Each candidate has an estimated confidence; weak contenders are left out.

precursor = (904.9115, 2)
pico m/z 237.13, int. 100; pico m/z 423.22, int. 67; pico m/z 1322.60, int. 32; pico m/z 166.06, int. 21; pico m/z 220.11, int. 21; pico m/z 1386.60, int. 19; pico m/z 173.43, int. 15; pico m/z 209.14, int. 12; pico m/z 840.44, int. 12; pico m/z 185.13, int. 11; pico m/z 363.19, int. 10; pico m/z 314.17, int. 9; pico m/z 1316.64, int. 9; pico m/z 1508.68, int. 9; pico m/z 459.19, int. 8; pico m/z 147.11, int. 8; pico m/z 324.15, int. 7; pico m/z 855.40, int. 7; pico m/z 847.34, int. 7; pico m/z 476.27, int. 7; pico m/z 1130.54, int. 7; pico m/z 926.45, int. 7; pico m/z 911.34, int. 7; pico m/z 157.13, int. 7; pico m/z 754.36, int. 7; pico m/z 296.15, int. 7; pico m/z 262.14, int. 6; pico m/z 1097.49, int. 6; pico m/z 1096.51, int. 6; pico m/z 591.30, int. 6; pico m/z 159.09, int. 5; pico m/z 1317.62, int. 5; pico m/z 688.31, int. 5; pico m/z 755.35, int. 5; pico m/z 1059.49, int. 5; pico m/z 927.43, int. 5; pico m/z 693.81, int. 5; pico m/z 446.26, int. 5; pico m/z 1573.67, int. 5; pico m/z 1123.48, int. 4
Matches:
- VHWPESM[Oxidation]ATYDITDK [95%]
Elemental formula: C80H117N19O27S
Calculated monoisotopic mass: 1807.8087 Da
Mass error: -0.1 ppm
Matched intensity: 62%
Protein's organism: Fusobacterium nucleatum
Precursor neutral mass: 1807.808 Da
Peak identities:
pico m/z 237.13, int. 100 b(2)+; pico m/z 423.22, int. 67 b(3)+; pico m/z 1322.60, int. 32 y(12)-CH4SO+; pico m/z 166.06, int. 21 ?; pico m/z 220.11, int. 21 ?; pico m/z 1386.60, int. 19 y(12)+; pico m/z 173.43, int. 15 ?; pico m/z 209.14, int. 12 a(2)+; pico m/z 840.44, int. 12 ?; pico m/z 185.13, int. 11 ?; pico m/z 363.19, int. 10 y(3)+; pico m/z 314.17, int. 9 ?; pico m/z 1316.64, int. 9 ?; pico m/z 1508.68, int. 9 ?; pico m/z 459.19, int. 8 ?; pico m/z 147.11, int. 8 y(1)+; pico m/z 324.15, int. 7 int(HW); pico m/z 855.40, int. 7 y(7)+; pico m/z 847.34, int. 7 ?; pico m/z 476.27, int. 7 y(4)+; pico m/z 1130.54, int. 7 ?; pico m/z 926.45, int. 7 y(8)+; pico m/z 911.34, int. 7 ?; pico m/z 157.13, int. 7 ?; pico m/z 754.36, int. 7 y(6)+; pico m/z 296.15, int. 7 int(HW-CO); pico m/z 262.14, int. 6 y(2)+; pico m/z 1097.49, int. 6 ?; pico m/z 1096.51, int. 6 ?; pico m/z 591.30, int. 6 y(5)+; pico m/z 159.09, int. 5 Imm-W; pico m/z 1317.62, int. 5 ?; pico m/z 688.31, int. 5 ?; pico m/z 755.35, int. 5 ?; pico m/z 1059.49, int. 5 ?; pico m/z 927.43, int. 5 ?; pico m/z 693.81, int. 5 y(12)++; pico m/z 446.26, int. 5 ?; pico m/z 1573.67, int. 5 ?; pico m/z 1123.48, int. 4 ?

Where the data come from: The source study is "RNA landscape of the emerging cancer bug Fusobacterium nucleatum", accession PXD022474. The biological source of the sample is Fusobacterium nucleatum subsp. nucleatum ATCC 23726. The sample: strain: ATCC 23726. Proteolysis: trypsin. Measured on Orbitrap Fusion (HCD).